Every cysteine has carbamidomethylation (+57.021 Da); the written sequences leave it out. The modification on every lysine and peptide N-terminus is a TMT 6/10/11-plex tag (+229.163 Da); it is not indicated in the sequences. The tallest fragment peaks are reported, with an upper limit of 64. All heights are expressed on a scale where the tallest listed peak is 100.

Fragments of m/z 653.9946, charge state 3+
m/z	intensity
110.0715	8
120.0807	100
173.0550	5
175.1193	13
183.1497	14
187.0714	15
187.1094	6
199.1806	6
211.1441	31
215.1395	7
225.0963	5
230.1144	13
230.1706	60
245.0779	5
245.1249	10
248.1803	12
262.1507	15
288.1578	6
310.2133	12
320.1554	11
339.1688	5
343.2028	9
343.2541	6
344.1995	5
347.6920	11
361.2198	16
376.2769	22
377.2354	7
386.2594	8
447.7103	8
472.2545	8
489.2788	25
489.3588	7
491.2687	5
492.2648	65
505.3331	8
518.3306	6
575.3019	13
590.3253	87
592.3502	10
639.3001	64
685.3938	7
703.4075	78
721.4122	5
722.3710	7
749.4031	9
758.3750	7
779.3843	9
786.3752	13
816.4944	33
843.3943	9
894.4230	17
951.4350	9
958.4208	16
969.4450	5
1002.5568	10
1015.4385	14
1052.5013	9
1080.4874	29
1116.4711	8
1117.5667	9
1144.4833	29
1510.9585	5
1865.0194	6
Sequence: FDM[+15.9949]FGDGELLTQVSR - very strong, 99%
Calculated monoisotopic mass: 1958.9611 Da; Mass error: +0.5 ppm; Matched intensity: 74%; Backbone bonds with an ion: 14 of 14; Protein's organism: Homo sapiens
Matched peaks: y1 175.1193, y2 262.1507, y3 361.2198, y4 489.2788, y5 590.3253, y6 703.4075, y7 816.4944, y9 1002.5568, b1 377.2354, b2 492.2648, b3 639.3001, b4 786.3752, b5 843.3943, b6 958.4208, b7 1015.4385, b8 1144.4833, y2-17 245.1249, y4-17 472.2545, y6-18 685.3938, b3-64 575.3019, b4-64 722.3710, b6-64 894.4230, b7-64 951.4350, b8-64 1080.4874, a4 758.3750, int(GD) 173.0550, int(GE) 187.0714, int(VS) 187.1094, int(LT) 215.1395, int(TQ) 230.1144, imm. F 120.0807, tag ion 230.1706

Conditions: Origin (species): Homo sapiens. The sample: material: vitreous humor. Cleavage enzyme: trypsin. Precursors were fragmented using HCD; instrument: Orbitrap Exploris 480.